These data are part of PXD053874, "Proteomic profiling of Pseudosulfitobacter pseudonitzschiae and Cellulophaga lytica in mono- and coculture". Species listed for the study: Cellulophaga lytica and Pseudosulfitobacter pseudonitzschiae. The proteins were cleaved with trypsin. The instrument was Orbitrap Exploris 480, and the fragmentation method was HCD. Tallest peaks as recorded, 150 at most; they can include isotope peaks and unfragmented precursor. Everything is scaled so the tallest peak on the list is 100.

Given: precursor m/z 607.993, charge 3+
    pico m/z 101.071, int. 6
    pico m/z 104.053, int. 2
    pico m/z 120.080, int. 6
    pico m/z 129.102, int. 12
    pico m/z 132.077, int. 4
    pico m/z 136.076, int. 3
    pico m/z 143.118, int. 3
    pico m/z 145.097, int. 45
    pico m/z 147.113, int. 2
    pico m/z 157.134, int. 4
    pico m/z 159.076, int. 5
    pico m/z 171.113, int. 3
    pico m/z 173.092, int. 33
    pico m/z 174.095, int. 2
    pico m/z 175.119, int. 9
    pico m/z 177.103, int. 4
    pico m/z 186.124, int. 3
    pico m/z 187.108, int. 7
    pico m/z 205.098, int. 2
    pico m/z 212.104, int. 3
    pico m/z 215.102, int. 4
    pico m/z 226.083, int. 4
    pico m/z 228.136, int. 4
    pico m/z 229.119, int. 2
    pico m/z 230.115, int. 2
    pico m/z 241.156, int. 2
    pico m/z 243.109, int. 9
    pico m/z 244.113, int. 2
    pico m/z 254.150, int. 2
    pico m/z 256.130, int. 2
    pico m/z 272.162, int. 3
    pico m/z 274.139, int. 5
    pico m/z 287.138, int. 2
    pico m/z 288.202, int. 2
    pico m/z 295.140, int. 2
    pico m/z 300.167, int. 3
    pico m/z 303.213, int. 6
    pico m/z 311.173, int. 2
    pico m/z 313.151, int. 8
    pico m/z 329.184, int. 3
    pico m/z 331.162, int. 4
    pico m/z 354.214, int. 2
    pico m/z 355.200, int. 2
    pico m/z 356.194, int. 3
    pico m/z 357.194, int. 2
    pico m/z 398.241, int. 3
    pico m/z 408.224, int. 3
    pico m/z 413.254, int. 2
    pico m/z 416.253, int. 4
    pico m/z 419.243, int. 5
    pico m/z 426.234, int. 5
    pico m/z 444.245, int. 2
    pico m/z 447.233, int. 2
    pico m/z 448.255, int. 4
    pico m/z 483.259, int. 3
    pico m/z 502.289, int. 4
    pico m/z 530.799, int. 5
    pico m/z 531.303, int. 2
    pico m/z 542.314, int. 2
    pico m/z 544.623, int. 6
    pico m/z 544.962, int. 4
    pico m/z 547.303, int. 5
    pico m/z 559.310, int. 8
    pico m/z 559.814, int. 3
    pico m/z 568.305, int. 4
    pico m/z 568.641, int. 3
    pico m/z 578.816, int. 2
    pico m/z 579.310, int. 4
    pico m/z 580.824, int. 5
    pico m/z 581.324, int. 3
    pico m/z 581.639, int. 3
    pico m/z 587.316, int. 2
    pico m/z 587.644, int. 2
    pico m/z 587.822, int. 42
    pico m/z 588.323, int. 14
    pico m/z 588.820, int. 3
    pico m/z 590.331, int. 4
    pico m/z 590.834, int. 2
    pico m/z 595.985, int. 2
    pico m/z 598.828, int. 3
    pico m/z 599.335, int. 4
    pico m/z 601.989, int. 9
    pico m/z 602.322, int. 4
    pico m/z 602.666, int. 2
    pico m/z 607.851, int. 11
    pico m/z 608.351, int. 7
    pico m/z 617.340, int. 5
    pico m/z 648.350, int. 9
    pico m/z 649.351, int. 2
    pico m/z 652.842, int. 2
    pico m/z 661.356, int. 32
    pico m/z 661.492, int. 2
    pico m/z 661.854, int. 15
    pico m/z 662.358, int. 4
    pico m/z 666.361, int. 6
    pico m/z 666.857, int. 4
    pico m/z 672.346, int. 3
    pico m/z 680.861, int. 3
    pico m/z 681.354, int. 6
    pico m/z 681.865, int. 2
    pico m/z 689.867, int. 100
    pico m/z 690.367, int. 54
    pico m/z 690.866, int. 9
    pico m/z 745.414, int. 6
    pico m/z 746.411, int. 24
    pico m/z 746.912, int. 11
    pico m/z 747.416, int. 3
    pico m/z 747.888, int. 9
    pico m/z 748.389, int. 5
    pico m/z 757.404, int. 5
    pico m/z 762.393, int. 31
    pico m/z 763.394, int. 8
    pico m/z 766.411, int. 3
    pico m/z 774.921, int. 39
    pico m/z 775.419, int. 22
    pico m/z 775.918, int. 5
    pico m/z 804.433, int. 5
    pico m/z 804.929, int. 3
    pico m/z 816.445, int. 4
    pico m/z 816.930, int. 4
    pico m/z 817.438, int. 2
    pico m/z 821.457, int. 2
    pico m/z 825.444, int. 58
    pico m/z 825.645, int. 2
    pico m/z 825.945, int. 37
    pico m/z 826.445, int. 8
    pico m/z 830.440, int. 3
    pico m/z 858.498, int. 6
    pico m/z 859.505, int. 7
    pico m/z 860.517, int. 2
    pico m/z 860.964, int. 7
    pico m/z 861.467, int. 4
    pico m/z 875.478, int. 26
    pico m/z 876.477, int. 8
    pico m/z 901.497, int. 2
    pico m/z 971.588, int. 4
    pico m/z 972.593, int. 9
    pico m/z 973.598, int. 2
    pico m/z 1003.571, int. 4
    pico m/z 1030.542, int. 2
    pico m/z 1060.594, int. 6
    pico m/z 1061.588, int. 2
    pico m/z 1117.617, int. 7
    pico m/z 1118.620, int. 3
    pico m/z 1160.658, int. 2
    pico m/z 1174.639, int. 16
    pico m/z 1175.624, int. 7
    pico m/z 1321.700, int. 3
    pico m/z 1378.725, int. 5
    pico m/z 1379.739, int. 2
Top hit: TATGLGFGGGKINTQMLR (0.99)
Modified residues: none; Elemental formula: C78H132N24O24S; Calculated monoisotopic mass: 1820.9567 Da; Bond coverage: 15 of 17; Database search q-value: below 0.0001; Protein: Zinc-dependent metalloprotease (Celly_0681, F0RBB3); Residues: 100-117; Order not shown by the fragments: F7-G8
Interpreted peaks: Q immonium 101.071, M immonium 104.053, F immonium 120.080, int(GL-28) 143.118, a2 145.097, int(TG) 159.076, int(GL) 171.113, b2 173.092, b2 iso1 174.095, y1 175.119, int(GF-28) 177.103, int(GK) 186.124, int(GF) 205.098, int(TQ-18) 212.104, int(IN) 228.136, int(TQ) 230.115, int(TGL-18) 254.150, b3-18 256.130, int(TGL) 272.162, b3 274.139, y2 288.202, int(GGGK) 300.167, int(INT-18) 311.173, b4-18 313.151, int(INT) 329.184, b4 331.162, int(GKIN) 413.254, a5 416.253, y3 419.243, b5-18 426.234, b5 444.245, b6-18 483.259, y8^2 502.289, b12^2 530.799, b12^2 iso1 531.303, y4 547.303, y10^2 559.310, y10^2 iso1 559.814, b13-18^2 578.816, b13^2 587.822, b13^2 iso1 588.323, b13^2 iso2 588.820, parent-18^3 601.989, parent-18^3 iso1 602.322, y5 648.350, y5 iso1 649.351, y12-17^2 652.842, y12^2 661.356, y12^2 iso1 661.854, y12^2 iso2 662.358, y13-18^2 680.861, y13-17^2 681.354, y13^2 689.867, y13^2 iso1 690.367, y13^2 iso2 690.866, y14^2 746.411, y14^2 iso1 746.912, y14^2 iso2 747.416, y15-17^2 766.411, y15^2 774.921, y15^2 iso1 775.419, y15^2 iso2 775.918, y16-18^2 816.445, y16-17^2 816.930, y16-17^2 iso1 817.438, y16^2 825.444, y16^2 iso1 825.945, y16^2 iso2 826.445, y17^2 860.964, y17^2 iso1 861.467, y7 875.478, y7 iso1 876.477, y8 1003.571, y10 1117.617, y10 iso1 1118.620, y12 1321.700, y13 1378.725, y13 iso1 1379.739